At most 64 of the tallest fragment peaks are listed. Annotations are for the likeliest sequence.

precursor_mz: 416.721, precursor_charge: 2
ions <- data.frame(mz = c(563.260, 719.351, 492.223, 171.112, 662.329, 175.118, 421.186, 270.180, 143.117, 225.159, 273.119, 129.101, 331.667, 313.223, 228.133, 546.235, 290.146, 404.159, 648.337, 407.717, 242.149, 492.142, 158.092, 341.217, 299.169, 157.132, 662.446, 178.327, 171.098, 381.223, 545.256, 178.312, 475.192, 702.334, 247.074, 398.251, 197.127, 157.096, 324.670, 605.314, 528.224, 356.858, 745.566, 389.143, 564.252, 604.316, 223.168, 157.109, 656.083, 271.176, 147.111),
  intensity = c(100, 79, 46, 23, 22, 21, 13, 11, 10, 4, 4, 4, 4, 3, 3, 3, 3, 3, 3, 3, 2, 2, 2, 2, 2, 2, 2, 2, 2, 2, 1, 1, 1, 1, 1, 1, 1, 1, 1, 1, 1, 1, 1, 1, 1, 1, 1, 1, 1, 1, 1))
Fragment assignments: 175.118 -> y1 +R, 290.146 -> y2 +D, 421.186 -> y3 +M, 492.223 -> y4 +A, 563.260 -> y5 +A, 662.329 -> y6 +V, 331.667 -> y6++, 719.351 -> y7 +G, 171.112 -> b2 +LG, 270.180 -> b3 +V, 341.217 -> b4 +A, 157.109 -> y1-H2O, 158.092 -> y1-NH3, 273.119 -> y2-NH3, 404.159 -> y3-NH3, 475.192 -> y4-NH3, 546.235 -> y5-NH3, 143.117 -> a2, 313.223 -> a4, 407.717 -> prec-H2O++, 129.101 -> int(GV-CO), 157.096 -> int(GV), 228.133 -> int(GVA), 242.149 -> int(VAA), 247.074 -> int(MD), 299.169 -> int(GVAA)
Candidate sequences:
#1 LGVAAMDR: almost certain
Modifications: none | Elemental formula: C34H61N11O11S | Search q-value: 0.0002 | Stretches of unproven order: none

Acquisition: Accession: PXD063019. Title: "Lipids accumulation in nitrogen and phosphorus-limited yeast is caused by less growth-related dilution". The study covers Yarrowia lipolytica and Rhodotorula toruloides. The proteins had been digested by trypsin. Fragmentation used: HCD.